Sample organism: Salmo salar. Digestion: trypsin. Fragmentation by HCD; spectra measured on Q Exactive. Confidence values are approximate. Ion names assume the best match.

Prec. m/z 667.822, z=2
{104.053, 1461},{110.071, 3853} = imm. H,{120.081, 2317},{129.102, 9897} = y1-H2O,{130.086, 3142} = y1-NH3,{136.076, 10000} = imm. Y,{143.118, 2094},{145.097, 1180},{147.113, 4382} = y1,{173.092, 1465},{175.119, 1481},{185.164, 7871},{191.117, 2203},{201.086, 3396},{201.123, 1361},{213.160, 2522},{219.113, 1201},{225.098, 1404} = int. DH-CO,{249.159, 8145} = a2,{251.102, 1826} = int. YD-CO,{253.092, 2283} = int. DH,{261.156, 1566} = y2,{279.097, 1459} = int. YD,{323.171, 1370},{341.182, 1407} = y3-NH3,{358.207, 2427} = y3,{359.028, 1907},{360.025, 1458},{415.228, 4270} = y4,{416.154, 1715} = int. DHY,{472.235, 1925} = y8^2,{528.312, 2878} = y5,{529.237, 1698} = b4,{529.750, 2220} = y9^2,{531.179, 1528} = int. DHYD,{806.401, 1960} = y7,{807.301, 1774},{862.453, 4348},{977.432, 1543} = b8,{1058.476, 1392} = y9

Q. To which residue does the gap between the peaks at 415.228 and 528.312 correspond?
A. The gap equals 113.084 and corresponds to leucine or isoleucine (L/I), which has a residue mass of 113.084.

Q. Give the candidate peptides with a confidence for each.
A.
1. YIDHYDIGPNK - 99%

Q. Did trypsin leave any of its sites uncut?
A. It has none.

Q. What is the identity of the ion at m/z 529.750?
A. m/z 529.750 corresponds to y9^2, i.e. the last 9 residues (DHYDIGPNK), charge 2+.